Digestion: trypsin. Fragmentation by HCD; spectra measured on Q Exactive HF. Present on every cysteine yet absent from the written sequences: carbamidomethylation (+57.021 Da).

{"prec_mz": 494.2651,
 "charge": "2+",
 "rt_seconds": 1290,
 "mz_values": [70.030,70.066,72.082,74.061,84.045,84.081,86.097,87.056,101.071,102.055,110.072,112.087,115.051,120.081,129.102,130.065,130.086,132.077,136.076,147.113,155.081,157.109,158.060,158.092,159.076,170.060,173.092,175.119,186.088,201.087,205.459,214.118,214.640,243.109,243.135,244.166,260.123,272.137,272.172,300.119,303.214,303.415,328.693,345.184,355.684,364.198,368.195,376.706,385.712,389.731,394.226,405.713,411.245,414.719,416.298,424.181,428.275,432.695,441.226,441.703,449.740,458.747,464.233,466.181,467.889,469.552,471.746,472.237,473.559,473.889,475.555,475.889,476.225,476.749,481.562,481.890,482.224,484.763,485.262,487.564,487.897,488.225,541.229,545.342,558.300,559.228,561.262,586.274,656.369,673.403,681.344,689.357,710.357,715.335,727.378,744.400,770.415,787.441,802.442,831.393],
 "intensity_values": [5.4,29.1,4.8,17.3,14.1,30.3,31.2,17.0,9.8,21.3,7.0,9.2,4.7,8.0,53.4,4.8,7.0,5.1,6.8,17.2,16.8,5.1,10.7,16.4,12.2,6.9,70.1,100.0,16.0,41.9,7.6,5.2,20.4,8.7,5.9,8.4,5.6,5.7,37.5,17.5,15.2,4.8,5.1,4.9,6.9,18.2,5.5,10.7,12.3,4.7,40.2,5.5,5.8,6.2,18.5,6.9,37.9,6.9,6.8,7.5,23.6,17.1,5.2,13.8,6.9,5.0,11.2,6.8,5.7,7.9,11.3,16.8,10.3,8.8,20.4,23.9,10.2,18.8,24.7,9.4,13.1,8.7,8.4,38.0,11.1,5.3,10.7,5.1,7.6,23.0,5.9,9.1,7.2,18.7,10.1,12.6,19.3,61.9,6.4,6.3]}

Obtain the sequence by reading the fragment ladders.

The precursor at m/z 494.2651, charge 2+, has a neutral mass of 986.516 Da.

y series | from C-terminus | start H2O + H+ (19.018):
y1 175.119: +156.101 = R
y2 303.214: +128.095 = K
y3 416.298: +113.084 = L/I
y4 545.342: +129.044 = E
y5 673.403: +128.061 = Q
y6 787.441: +114.038 = N
Taking the last y ion from MH+ leaves 200.08 = a mass that would fit A + E

What the steps support is <gap 200.08>NQELKR; they leave the rest open. Leu and Ile weigh the same, so both are written L.

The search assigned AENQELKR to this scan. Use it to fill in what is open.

200.08 Da is AE, whose residues add up to 200.080.
The peptide's calculated mass is 986.515 Da.

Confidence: 0.99
Peaks accounted for: y1 (175.12) | y2 (303.21) | y3 (416.30) | y4 (545.34) | y5 (673.40) | y6 (787.44) | y6++ (394.23) | y7++ (458.75) | b2 (201.09) | y1-H2O (157.11) | y1-NH3 (158.09) | y5-NH3 (656.37) | y5-NH3++ (328.69) | y6-NH3 (770.42) | y6-NH3++ (385.71) | y7-H2O++ (449.74) | a2 (173.09) | prec-H2O++ (485.26) | imm. E-H2O (84.05) | imm. K-NH3 (84.08) | imm. L/I (86.10) | imm. N (87.06) | imm. Q (101.07) | imm. E (102.06) | imm. R-NH3 (112.09)